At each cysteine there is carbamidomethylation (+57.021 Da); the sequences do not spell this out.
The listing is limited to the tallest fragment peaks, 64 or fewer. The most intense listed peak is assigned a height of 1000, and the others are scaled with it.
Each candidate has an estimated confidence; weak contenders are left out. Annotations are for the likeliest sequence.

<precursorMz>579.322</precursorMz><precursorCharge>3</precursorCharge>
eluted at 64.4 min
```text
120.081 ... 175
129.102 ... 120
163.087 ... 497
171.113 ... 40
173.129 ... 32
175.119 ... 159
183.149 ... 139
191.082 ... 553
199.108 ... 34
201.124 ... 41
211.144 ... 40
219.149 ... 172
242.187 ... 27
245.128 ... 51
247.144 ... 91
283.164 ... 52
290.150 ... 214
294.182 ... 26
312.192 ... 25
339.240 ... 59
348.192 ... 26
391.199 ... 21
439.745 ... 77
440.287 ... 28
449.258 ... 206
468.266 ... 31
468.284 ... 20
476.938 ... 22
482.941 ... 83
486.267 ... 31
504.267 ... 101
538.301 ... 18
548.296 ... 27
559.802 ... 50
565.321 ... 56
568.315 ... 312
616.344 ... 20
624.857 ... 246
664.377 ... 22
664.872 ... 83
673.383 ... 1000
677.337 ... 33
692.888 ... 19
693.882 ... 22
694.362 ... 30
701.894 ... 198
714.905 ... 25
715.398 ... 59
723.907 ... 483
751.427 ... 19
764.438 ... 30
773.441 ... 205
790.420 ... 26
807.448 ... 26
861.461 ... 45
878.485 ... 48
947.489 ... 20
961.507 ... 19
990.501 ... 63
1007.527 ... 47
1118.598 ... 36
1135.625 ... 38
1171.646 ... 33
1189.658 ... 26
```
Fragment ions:
175.119	y1+ +R
565.321	y4+ +AYR
283.164	y4++
694.362	y5+ +E
807.448	y6+ +L
878.485	y7+ +A
439.745	y7++
1007.527	y8+ +E
504.267	y8++
1135.625	y9+ +K
568.315	y9++
624.857	y10++ +L
673.383	y11++ +P
449.258	y11+++
723.907	y12++ +T
482.941	y12+++
773.441	y13++ +V
191.082	b1+ +[Carbamyl]-F
290.150	b2+ +V
391.199	b3+ +T
1171.646	b10+
548.296	y4-NH3+
677.337	y5-NH3+
790.420	y6-NH3+
861.461	y7-NH3+
990.501	y8-NH3+
1118.598	y9-NH3+
559.802	y9-NH3++
616.344	y10-NH3++
664.377	y11-H2O++
664.872	y11-NH3++
714.905	y12-H2O++
715.398	y12-NH3++
764.438	y13-H2O++
163.087	a1+
171.113	int. TP-CO
173.129	int. VT-CO
183.149	int. PL-CO
199.108	int. TP
201.124	int. VT
211.144	int. PL
242.187	int. LK
294.182	int. TPL-H2O
312.192	int. TPL
339.240	int. PLK
440.287	int. TPLK
468.284	int. PLKE
120.081	imm. F
Suggested sequence: [Carbamyl]-FVTPLKEALEAYRR, 99%
Molecular formula: C79H126N22O22 | Explained intensity: 87% | Cleavages seen: 11 of 13

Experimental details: Organism(s): Homo sapiens. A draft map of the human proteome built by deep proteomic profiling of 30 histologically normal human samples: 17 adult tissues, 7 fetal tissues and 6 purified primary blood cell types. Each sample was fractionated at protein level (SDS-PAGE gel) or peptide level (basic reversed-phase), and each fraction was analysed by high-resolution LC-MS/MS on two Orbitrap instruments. The protease used was trypsin. These are HCD spectra.